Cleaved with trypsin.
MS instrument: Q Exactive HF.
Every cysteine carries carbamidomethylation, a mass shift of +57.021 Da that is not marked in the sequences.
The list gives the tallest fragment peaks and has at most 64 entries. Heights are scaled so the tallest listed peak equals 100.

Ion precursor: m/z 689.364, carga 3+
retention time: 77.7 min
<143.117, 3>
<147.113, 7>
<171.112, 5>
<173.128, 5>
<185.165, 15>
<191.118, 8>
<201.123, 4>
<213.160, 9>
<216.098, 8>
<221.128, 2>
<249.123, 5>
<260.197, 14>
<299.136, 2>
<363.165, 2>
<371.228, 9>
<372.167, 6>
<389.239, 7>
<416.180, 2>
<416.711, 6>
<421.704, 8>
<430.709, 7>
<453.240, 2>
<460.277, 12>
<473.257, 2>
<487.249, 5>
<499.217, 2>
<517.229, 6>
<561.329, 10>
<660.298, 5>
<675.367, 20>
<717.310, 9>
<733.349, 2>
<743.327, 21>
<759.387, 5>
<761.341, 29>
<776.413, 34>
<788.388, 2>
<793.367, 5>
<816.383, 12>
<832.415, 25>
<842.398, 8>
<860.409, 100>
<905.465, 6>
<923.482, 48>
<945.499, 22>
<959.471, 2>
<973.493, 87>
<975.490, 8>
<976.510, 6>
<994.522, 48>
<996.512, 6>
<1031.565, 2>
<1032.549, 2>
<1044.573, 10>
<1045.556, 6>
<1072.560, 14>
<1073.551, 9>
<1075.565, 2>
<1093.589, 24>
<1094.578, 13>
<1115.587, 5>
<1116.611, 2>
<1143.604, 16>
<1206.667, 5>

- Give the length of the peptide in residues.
  Peptide length = 19 residues.

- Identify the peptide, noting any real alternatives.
  SADRETTVIVAFTNTAELK
Confidence in the match: very strong

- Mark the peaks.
    143.117 int. VA-CO
  147.113 y(1)
  171.112 int. VA
  173.128 int. TV-CO
  185.165 int. VI-CO
  201.123 int. TV
  213.160 int. VI
  216.098 int. TN
  221.128 int. FT-CO
  249.123 int. FT
  260.197 y(2)
  363.165 int. FTN
  371.228 y(3)-H2O
  372.167 b(7)-H2O++
  389.239 y(3)
  416.180 int. NTAE
  421.704 b(8)-H2O++
  430.709 b(8)++
  453.240 y(8)-H2O++
  460.277 y(4)
  487.249 b(9)++
  561.329 y(5)
  660.298 b(6)
  675.367 y(6)
  733.349 a(7)
  743.327 b(7)-H2O
  759.387 y(7)-NH3
  761.341 b(7)
  776.413 y(7)
  832.415 a(8)
  842.398 b(8)-H2O
  860.409 b(8)
  905.465 y(8)-H2O
  923.482 y(8)
  945.499 y(17)-H2O++
  973.493 b(9)
  976.510 y(9)-H2O
  994.522 y(9)
  1044.573 a(10)
  1072.560 b(10)
  1093.589 y(10)
  1143.604 b(11)
  1206.667 y(11)

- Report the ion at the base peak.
  At m/z 860.409 the ion is b(8), which denotes the first 8 residues (SADRETTV), charge 1+.